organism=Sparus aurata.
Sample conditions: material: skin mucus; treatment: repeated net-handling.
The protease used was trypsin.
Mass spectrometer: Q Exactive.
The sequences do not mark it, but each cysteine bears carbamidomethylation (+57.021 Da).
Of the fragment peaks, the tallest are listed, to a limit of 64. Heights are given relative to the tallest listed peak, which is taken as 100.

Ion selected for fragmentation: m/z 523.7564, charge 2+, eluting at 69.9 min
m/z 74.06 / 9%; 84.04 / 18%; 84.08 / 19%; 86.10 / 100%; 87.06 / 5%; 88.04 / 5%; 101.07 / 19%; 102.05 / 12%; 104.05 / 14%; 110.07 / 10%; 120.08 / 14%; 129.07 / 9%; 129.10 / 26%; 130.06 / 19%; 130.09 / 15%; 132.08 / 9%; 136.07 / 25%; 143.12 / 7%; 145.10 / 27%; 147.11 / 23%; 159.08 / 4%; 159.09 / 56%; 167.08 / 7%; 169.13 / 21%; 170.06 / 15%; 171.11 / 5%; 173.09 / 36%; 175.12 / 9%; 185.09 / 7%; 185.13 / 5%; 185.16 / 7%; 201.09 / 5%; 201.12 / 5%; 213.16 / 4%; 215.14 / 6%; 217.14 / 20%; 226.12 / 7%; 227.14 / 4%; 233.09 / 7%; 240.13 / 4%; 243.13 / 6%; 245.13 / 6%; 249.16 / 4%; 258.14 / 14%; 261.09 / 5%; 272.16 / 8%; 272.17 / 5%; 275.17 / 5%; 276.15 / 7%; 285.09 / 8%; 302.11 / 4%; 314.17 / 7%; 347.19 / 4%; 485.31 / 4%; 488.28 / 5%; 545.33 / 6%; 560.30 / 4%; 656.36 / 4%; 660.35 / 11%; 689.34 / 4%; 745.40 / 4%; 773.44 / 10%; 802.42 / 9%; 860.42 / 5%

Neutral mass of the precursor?
Computed: 1045.498 Da. Method: (m/z − 1.00728) × 2.

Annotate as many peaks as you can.
y1 +K = 147.11; y2 +Q = 275.17; y4 +NV = 488.28; y6 +AW = 745.40; y7 +D = 860.42; b2 +WD = 302.11; y1-18 = 129.10; y1-17 = 130.09; y2-17 = 258.14; Q-17 immonium = 84.04; K-17 immonium = 84.08; N immonium = 87.06; D immonium = 88.04; Q immonium = 101.07; W immonium = 159.09

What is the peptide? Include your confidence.
WDAWNVQK (confidence 0.99)
Likely also present: TAVLAELAEK (2+), giving b2 = 173.09; b3 = 272.16; y2 = 276.15; y3 = 347.19; y6 = 660.35; y7 = 773.44